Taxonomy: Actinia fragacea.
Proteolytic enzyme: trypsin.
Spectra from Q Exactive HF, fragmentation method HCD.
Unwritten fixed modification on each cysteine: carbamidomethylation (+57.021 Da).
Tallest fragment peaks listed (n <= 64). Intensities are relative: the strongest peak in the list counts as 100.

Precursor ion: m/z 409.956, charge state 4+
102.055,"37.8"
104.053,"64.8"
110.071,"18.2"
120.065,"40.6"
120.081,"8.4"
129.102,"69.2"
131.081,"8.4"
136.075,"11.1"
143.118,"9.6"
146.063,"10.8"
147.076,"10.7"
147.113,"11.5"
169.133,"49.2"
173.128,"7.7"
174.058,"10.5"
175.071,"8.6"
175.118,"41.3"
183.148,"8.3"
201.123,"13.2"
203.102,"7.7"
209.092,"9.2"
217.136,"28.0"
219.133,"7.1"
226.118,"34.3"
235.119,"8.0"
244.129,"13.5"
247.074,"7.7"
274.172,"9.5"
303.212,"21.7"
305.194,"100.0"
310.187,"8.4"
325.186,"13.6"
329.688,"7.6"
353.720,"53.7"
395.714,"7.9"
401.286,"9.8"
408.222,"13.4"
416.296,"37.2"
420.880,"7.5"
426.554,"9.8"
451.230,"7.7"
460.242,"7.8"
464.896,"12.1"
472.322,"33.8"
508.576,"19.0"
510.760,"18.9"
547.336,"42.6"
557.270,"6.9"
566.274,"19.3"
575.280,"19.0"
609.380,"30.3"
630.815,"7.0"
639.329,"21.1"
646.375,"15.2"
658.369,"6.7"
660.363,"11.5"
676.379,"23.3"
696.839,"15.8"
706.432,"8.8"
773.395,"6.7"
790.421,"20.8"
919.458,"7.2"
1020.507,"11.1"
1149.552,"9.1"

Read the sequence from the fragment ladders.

The 4+ precursor ion, m/z 409.956, has neutral mass 1635.795 Da.

The y series is read from the C-terminus and starts from water plus a proton (19.018):
y1 175.118: +156.100 = R
y2 303.212: +128.094 = K
y3 416.296: +113.084 = L/I
y4 547.336: +131.040 = M
y5 676.379: +129.043 = E
y6 790.421: +114.042 = N
y7 919.458: +129.037 = E
y8 1020.507: +101.049 = T
y9 1149.552: +129.045 = E
Delta mass, final y ion to intact peptide (MH+): 487.25 = a gap that this step does not resolve

Result: {487.25}ETENEMLKR, incomplete where a mass is shown. Any L could be I.

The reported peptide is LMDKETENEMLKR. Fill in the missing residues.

The gap of 487.25 is LMDK, calculated 487.246.
Its calculated mass is 1635.796 Da, and the precursor gives 1635.795.

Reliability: very high, 99%
Interpreted peaks:
ion	m/z
immonium M	104.053
y4	547.336
y1	175.118
immonium E	102.055
y3	416.296
a2	217.136
y5	676.379
y2	303.212
y10++	639.329
y6	790.421
y9-H2O++	566.274
y12+++	508.576
y9++	575.280
y8++	510.760
y11++	696.839
int(DK)	244.129
y11+++	464.896
y8	1020.507
y10+++	426.554
y4++	274.172
y9	1149.552
y6++	395.714
y7-H2O++	451.230
int(MD)	247.074
y5-H2O++	329.688
y7	919.458
y10-NH3++	630.815
y5-H2O	658.369
y6-NH3	773.395